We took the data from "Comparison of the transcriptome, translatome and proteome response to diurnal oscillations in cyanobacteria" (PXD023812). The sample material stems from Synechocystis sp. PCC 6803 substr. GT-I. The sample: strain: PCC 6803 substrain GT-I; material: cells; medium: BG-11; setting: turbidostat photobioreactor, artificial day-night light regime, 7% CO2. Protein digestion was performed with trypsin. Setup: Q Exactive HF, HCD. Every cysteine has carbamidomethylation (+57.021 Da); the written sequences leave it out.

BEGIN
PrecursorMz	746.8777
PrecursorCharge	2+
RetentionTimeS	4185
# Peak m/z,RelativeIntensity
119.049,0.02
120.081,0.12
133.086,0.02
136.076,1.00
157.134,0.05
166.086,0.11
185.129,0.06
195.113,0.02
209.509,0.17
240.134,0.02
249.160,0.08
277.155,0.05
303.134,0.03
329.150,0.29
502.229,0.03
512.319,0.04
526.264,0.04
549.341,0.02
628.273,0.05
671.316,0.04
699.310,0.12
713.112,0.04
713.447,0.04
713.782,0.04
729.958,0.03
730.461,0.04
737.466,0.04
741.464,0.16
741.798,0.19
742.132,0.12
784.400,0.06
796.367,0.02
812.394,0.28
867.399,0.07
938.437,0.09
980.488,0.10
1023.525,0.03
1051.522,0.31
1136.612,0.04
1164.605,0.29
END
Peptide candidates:
- IAN(deam)FDHLPAALYF: 0.95
Molecular formula: C73H101N15O19 | Theoretical neutral mass: 1491.7398 Da | Mass error: +0.7 ppm | Explained intensity: 71% | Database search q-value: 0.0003 | Protein's organism: Synechocystis sp. | Precursor neutral mass: 1491.741 Da
Assignments: [(120.081, "immonium F"), (136.076, "immonium Y"), (157.134, "a2"), (166.086, "y1"), (185.129, "b2"), (240.134, "PAA internal"), (249.160, "LY-CO internal"), (277.155, "LY internal"), (329.150, "y2"), (526.264, "b10^2+"), (671.316, "a6"), (699.310, "b6"), (784.400, "a7"), (812.394, "b7"), (980.488, "b9"), (1023.525, "a10"), (1051.522, "b10"), (1136.612, "a11"), (1164.605, "b11")]